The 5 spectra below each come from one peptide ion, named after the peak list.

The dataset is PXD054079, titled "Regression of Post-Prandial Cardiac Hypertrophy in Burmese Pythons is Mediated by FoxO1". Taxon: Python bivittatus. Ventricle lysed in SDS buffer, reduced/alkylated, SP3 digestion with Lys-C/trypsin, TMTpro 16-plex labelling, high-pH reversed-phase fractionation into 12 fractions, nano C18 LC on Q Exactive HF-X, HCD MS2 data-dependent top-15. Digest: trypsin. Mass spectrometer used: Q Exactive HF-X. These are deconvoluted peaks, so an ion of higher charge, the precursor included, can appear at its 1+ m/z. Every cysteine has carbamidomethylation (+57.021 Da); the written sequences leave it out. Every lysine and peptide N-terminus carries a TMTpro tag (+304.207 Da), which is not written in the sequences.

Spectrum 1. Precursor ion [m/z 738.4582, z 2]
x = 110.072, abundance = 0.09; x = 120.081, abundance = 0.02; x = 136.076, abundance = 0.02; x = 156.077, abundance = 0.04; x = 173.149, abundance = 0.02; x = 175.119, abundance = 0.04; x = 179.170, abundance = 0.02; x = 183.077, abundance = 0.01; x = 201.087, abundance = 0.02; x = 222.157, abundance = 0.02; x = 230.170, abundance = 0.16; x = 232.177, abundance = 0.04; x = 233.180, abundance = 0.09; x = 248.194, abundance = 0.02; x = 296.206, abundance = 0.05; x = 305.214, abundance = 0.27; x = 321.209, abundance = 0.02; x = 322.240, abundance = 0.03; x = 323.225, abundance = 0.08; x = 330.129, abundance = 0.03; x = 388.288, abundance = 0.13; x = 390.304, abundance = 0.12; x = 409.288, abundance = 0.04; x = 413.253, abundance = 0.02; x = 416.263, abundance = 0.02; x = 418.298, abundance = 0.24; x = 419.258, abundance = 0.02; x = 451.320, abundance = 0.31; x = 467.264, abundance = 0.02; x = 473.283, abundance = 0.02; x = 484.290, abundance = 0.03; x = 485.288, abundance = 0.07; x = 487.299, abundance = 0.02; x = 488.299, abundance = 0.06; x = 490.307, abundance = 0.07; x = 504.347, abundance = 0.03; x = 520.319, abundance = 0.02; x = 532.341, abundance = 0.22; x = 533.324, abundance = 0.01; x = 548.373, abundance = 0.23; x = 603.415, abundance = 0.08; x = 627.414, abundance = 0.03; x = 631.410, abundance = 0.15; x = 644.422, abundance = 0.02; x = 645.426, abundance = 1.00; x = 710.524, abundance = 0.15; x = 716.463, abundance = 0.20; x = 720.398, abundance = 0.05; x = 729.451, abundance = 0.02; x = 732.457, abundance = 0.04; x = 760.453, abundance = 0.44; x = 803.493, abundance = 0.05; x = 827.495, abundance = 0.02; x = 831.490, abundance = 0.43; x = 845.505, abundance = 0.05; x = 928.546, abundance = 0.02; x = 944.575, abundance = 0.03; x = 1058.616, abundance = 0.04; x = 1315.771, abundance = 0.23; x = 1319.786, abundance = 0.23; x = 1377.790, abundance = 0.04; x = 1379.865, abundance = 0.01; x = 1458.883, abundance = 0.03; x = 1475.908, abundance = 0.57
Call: LNVEAPPK
Match confidence: almost certain
Close rivals: n/a
Elemental formula: C55[13C]14H116N12[15N]4O18
Intensity explained: 69%
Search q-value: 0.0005
Observed mass: 1474.902 Da
Order not shown by the fragments: none
Annotation: {"183.077": "int(EA-H2O)", "201.087": "int(EA)", "305.214": "cleaved tag", "390.304": "a1", "418.298": "b1", "451.320": "y1", "504.347": "a2", "532.341": "b2", "548.373": "y2", "603.415": "a3", "627.414": "y3-H2O", "631.410": "b3", "645.426": "y3", "716.463": "y4", "729.451": "precursor-H2O²⁺", "732.457": "a4", "760.453": "b4", "803.493": "a5", "827.495": "y5-H2O", "831.490": "b5", "845.505": "y5", "928.546": "b6", "944.575": "y6", "1058.616": "y7", "1475.908": "precursor"}

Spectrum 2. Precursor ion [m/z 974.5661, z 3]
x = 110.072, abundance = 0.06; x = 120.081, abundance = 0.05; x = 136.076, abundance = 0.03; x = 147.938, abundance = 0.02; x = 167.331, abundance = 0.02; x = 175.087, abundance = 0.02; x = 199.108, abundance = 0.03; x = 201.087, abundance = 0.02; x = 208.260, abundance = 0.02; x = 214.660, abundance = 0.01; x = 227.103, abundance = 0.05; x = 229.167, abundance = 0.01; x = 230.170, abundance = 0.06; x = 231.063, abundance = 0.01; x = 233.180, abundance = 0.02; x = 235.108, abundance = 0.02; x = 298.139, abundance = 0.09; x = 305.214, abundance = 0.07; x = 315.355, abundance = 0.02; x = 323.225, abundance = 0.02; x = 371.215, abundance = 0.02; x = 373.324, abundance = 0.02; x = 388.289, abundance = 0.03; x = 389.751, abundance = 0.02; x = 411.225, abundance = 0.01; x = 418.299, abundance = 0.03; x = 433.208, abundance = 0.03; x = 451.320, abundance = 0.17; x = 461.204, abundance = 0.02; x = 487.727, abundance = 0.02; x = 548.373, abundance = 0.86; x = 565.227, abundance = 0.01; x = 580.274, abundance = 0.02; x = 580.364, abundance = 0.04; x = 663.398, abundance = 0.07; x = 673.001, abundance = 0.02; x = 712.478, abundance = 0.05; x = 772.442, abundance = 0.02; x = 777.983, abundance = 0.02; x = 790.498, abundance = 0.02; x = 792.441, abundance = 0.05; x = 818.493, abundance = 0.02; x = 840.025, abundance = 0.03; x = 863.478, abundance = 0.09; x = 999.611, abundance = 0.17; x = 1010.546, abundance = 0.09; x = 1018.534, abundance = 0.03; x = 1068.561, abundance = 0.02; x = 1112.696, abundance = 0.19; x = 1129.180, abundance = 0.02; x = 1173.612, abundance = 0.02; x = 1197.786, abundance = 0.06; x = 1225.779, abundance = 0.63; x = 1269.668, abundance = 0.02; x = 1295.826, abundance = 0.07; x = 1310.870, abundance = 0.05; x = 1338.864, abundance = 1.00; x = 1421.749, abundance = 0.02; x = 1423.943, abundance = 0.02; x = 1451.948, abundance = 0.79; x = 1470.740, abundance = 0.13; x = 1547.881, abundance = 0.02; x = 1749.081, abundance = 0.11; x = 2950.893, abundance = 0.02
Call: FKDLLLLPEAYFAEDPK
Match confidence: almost certain
Close rivals: n/a
Elemental formula: C121[13C]21H220N22[15N]6O36
Intensity explained: 85%
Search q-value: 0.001
Observed mass: 2920.676 Da
Order not shown by the fragments: F1-D3, P8-A10
Annotation: {"120.081": "immonium F", "136.076": "immonium Y", "199.108": "int(PE-CO)", "201.087": "int(EA)", "227.103": "int(PE)", "235.108": "int(AY)", "298.139": "int(PEA)", "305.214": "cleaved tag", "411.225": "int(LPEA)", "451.320": "y1", "461.204": "int(PEAY)", "548.373": "y2", "663.398": "y3", "792.441": "y4", "863.478": "y5", "999.611": "b3", "1010.546": "y6", "1112.696": "b4", "1173.612": "y7", "1197.786": "a5", "1225.779": "b5", "1310.870": "a6", "1338.864": "b6", "1423.943": "a7", "1451.948": "b7", "1470.740": "y10", "1749.081": "b10"}

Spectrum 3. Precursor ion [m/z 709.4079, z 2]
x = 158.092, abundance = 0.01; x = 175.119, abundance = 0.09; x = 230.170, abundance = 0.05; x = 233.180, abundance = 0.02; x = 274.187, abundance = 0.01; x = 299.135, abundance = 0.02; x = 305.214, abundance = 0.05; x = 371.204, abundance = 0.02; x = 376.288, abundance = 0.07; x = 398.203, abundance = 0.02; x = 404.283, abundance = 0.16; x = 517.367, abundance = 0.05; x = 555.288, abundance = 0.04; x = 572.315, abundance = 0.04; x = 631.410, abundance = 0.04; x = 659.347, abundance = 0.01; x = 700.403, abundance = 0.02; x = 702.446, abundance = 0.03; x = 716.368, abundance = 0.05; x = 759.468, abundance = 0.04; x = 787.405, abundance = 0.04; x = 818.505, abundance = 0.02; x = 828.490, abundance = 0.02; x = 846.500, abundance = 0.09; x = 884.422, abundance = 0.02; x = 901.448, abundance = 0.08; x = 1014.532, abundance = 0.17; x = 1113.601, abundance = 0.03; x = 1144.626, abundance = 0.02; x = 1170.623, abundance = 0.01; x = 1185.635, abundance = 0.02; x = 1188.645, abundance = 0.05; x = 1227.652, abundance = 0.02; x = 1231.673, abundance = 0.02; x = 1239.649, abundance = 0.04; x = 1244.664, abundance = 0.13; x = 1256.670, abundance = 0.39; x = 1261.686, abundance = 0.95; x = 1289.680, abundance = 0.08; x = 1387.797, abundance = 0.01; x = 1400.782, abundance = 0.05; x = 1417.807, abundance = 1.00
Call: VLNAGSPSNVR
Match confidence: almost certain
Close rivals: n/a
Elemental formula: C54[13C]7H105N17[15N]2O19
Intensity explained: 55%
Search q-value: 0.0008
Observed mass: 1416.801 Da
Order not shown by the fragments: P7-N9
Annotation: {"158.092": "y1-NH3", "175.119": "y1", "274.187": "y2", "299.135": "int(PSN)", "305.214": "cleaved tag", "371.204": "y3-NH3", "376.288": "a1", "398.203": "int(PSNV)", "404.283": "b1", "517.367": "b2", "555.288": "y5-NH3", "572.315": "y5", "631.410": "b3", "659.347": "y6", "700.403": "precursor-H2O²⁺", "702.446": "b4", "716.368": "y7", "759.468": "b5", "787.405": "y8", "818.505": "a6", "828.490": "b6-H2O", "846.500": "b6", "884.422": "y9-NH3", "901.448": "y9", "1014.532": "y10", "1144.626": "b9", "1417.807": "precursor"}

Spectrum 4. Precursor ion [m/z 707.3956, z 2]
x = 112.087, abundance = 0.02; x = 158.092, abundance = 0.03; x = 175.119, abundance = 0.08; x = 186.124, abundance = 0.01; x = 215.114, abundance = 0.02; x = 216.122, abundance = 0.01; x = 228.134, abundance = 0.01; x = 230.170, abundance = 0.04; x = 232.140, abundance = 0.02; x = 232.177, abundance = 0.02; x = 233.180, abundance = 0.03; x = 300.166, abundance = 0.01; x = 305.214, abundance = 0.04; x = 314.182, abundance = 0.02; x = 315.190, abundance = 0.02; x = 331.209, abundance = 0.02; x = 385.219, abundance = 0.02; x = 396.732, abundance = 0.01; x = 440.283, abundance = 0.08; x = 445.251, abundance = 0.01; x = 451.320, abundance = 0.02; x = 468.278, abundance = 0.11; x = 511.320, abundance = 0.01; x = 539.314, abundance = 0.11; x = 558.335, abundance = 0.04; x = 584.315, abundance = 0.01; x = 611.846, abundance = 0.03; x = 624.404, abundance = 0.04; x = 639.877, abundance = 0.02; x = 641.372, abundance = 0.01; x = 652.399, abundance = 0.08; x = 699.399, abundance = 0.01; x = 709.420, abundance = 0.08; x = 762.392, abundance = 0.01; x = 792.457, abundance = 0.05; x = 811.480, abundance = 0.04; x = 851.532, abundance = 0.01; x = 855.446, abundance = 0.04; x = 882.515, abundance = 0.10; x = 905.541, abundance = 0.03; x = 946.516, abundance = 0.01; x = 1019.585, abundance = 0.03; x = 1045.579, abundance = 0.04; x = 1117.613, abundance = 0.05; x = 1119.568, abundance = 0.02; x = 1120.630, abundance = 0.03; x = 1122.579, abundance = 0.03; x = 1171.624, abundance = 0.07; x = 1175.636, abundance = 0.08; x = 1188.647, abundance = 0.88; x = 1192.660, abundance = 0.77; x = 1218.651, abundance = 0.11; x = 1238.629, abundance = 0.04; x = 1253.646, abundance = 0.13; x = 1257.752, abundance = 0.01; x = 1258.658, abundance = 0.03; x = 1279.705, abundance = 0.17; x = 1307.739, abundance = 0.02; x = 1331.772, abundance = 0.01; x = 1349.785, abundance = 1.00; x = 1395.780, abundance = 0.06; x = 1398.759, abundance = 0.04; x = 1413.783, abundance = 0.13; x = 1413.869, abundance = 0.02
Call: YAIGM(+15.99)LNVGR
Match confidence: almost certain
Close rivals: n/a
Elemental formula: C56[13C]7H105N15[15N]2O17S
Intensity explained: 24%
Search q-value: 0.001
Observed mass: 1412.777 Da
Order not shown by the fragments: none
Annotation: {"112.087": "immonium R-NH3", "158.092": "y1-NH3", "175.119": "y1", "215.114": "y2-NH3", "232.140": "y2", "305.214": "cleaved tag", "314.182": "y3-NH3", "331.209": "y3", "440.283": "a1", "445.251": "y4", "468.278": "b1", "511.320": "a2", "539.314": "b2", "558.335": "y5", "624.404": "a3", "641.372": "y6-CH4SO", "652.399": "b3", "709.420": "b4", "762.392": "y7", "792.457": "b5-CH4SO", "811.480": "y8-CH4SO", "882.515": "y9-CH4SO", "905.541": "b6-CH4SO", "946.516": "y9", "1019.585": "b7-CH4SO", "1413.783": "precursor"}

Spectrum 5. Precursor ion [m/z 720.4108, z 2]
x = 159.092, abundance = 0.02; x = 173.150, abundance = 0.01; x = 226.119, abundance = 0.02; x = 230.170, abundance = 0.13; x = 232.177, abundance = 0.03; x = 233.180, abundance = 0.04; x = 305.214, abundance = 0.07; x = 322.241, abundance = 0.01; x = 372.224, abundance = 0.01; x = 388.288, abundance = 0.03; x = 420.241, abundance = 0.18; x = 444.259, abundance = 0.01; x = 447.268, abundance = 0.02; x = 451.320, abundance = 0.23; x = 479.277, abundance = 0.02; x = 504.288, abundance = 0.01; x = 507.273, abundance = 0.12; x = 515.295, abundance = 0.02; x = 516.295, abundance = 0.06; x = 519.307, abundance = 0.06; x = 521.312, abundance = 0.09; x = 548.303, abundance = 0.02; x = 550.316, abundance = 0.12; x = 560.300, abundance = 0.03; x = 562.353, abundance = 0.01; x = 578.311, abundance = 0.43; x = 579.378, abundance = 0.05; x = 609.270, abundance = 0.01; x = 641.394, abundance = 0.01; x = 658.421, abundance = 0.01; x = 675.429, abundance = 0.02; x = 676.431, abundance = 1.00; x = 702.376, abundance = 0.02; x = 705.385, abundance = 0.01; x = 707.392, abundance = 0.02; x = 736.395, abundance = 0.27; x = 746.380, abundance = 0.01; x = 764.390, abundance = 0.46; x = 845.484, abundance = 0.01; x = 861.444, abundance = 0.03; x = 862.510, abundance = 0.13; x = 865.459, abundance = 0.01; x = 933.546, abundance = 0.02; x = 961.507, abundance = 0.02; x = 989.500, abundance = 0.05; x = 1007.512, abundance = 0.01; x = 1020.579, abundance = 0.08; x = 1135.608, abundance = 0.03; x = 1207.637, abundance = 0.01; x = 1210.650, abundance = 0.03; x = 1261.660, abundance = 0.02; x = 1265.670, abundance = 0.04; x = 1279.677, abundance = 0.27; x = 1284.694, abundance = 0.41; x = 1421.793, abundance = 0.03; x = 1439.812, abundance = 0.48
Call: DSAWPQK
Match confidence: almost certain
Close rivals: n/a
Elemental formula: C53[13C]14H104N12[15N]4O18
Intensity explained: 71%
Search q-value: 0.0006
Observed mass: 1438.807 Da
Order not shown by the fragments: none
Annotation: {"159.092": "immonium W", "226.119": "int(PQ)", "305.214": "cleaved tag", "420.241": "b1", "451.320": "y1", "479.277": "a2", "507.273": "b2", "550.316": "a3", "560.300": "b3-H2O", "562.353": "y2-NH3", "578.311": "b3", "579.378": "y2", "658.421": "y3-H2O", "676.431": "y3", "736.395": "a4", "746.380": "b4-H2O", "764.390": "b4", "845.484": "y4-NH3", "861.444": "b5", "862.510": "y4", "933.546": "y5", "961.507": "a6", "989.500": "b6", "1020.579": "y6", "1439.812": "precursor"}